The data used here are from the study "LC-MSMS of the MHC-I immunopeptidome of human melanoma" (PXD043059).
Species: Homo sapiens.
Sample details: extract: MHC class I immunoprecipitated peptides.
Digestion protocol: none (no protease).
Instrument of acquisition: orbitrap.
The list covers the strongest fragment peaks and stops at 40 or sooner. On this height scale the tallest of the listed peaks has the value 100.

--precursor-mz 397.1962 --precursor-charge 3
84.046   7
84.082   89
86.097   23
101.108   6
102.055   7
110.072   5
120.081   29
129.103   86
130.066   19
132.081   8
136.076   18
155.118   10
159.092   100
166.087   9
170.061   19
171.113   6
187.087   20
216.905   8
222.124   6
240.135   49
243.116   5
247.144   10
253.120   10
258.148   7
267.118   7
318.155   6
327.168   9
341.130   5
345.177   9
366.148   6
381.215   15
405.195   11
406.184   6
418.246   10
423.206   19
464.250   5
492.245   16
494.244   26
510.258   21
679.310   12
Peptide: KMYAWEKSF 0.99
Modified residues: none
Formula: C57H80N12O14S
Precursor neutral mass: 1188.567 Da
Peak labels:
84.046   7 (E-H2O immonium)
84.082   89 (K-NH3 immonium)
86.097   23 (unassigned)
101.108   6 (a1)
102.055   7 (E immonium)
110.072   5 (unassigned)
120.081   29 (F immonium)
129.103   86 (unassigned)
130.066   19 (unassigned)
132.081   8 (unassigned)
136.076   18 (Y immonium)
155.118   10 (unassigned)
159.092   100 (W immonium)
166.087   9 (y1)
170.061   19 (unassigned)
171.113   6 (unassigned)
187.087   20 (unassigned)
216.905   8 (unassigned)
222.124   6 (unassigned)
240.135   49 (internal EK-H2O)
243.116   5 (b2-NH3)
247.144   10 (unassigned)
253.120   10 (y2)
258.148   7 (internal EK)
267.118   7 (unassigned)
318.155   6 (unassigned)
327.168   9 (internal EKS-H2O)
341.130   5 (unassigned)
345.177   9 (internal EKS)
366.148   6 (internal MYA)
381.215   15 (y3)
405.195   11 (b3-H2O)
406.184   6 (b3-NH3)
418.246   10 (unassigned)
423.206   19 (b3)
464.250   5 (unassigned)
492.245   16 (y4-H2O)
494.244   26 (b4)
510.258   21 (y4)
679.310   12 (y5-NH3)